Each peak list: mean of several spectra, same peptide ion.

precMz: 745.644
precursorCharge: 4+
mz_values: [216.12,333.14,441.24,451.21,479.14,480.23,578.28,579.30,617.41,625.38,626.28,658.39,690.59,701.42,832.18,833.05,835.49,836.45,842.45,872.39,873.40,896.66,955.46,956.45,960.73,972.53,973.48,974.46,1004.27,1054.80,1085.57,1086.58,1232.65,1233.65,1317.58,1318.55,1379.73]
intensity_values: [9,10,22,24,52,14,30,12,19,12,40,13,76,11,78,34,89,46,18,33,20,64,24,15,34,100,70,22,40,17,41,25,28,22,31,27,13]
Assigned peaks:
- y3, 441.24
- y5, 625.38
- y7, 835.49
- y8, 972.53
- y9, 1085.57
- y10, 1232.65
- y11, 1379.73
- y11^2, 690.59
- y14^2, 832.18
- y15^2, 896.66
- y17^2, 960.73
- y18^2, 1004.27
- y19^2, 1054.80
- b4^2, 216.12
- b5, 578.28
- b7, 872.39
- b12, 1317.58
- b8-H2O or y8-NH3, 955.46
- b5 M+1, 579.30
- y7 M+1, 836.45
- b7 M+1, 873.40
- y9 M+1, 1086.58
- y10 M+1, 1233.65
- b12 M+1, 1318.55
Candidate sequences:
* VPAYFFFTSGAEVLAFFLHLPAIHER	0.99
Molecular formula: C147H207N33O34 | Theoretical neutral mass: 2978.5483 Da | Explained intensity: 72%

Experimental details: Sample organism: Zea mays. Fragmentation technique: HCD. Fragment m/z values are accurate only to about 0.5.